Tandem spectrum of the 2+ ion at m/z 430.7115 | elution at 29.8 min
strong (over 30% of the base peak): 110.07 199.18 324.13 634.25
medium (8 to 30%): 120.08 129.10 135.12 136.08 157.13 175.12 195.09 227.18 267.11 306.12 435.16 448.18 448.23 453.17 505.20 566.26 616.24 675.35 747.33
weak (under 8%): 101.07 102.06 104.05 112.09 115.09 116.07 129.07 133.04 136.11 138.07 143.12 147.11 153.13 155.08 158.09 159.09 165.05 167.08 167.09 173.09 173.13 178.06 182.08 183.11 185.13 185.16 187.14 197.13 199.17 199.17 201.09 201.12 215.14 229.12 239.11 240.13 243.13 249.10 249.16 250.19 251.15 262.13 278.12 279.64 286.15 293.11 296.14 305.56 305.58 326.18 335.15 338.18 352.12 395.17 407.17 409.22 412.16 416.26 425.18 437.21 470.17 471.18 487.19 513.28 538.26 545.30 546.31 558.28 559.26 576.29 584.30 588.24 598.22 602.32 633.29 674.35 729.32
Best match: LLEGHEY - low, 50%; or LIEGHEY - low, 50%
Annotated peaks under the best match:
mz,ion
199.18,a2
324.13,internal EGH
110.07,imm H
634.25,y5
453.17,internal EGHE
306.12,internal EGH-H2O
136.08,imm Y
448.18,y3
616.24,y5-H2O
505.20,y4
227.18,b2
747.33,y6
437.21,internal LEGH
102.06,imm E
293.11,y2-H2O
182.08,y1
729.32,y6-H2O
487.19,y4-H2O

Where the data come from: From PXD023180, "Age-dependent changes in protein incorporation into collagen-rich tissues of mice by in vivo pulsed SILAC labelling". The sample was obtained from Mus musculus. Conditions of this sample: treatment: pulsed SILAC heavy lysine diet. The protease here was trypsin. Which fragmentation method? HCD.